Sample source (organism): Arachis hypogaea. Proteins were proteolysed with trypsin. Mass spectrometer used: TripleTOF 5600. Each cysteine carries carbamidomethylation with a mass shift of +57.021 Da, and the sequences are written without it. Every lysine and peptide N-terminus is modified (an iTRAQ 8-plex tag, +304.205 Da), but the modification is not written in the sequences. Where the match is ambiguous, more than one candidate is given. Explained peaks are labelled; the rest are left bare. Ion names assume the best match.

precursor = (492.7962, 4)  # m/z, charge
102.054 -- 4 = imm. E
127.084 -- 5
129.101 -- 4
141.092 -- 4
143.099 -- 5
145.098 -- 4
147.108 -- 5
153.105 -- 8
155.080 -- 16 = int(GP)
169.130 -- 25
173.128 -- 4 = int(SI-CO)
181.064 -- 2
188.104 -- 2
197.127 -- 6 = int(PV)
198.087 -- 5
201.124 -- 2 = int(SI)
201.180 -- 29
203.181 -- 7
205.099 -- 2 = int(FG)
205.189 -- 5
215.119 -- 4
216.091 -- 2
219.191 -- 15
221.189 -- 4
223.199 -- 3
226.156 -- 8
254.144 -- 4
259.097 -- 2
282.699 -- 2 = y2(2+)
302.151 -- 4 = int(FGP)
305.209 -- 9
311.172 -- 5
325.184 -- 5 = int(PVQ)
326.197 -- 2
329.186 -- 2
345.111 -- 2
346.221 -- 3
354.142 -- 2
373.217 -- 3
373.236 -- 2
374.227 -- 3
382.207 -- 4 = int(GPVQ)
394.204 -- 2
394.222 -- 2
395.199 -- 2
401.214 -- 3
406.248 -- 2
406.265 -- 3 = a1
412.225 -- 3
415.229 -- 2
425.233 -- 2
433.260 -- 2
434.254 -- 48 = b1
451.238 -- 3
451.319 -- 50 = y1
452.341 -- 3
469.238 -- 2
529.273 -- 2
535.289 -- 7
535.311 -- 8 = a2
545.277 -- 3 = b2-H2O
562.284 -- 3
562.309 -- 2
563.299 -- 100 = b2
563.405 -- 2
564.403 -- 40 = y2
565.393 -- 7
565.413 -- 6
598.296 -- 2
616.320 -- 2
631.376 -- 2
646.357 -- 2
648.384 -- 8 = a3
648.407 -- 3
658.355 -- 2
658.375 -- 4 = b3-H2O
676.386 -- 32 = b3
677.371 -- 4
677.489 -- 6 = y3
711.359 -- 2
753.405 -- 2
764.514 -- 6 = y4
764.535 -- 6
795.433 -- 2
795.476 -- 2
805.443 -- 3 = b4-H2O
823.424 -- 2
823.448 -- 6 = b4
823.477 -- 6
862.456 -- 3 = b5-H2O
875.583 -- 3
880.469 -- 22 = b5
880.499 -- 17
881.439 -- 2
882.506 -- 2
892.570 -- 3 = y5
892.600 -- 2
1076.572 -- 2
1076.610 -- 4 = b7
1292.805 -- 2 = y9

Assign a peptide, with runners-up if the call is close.
EEIFGPVQSILK, almost certain, 99%

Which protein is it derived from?
aldehyde dehydrogenase (NAD(+)) (Ahy_B03g062736, A0A444ZVP7), residues 461 to 472; it is shared, with other genes numbering 1.

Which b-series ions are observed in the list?
b1, b2, b3, b4, b5 and b7.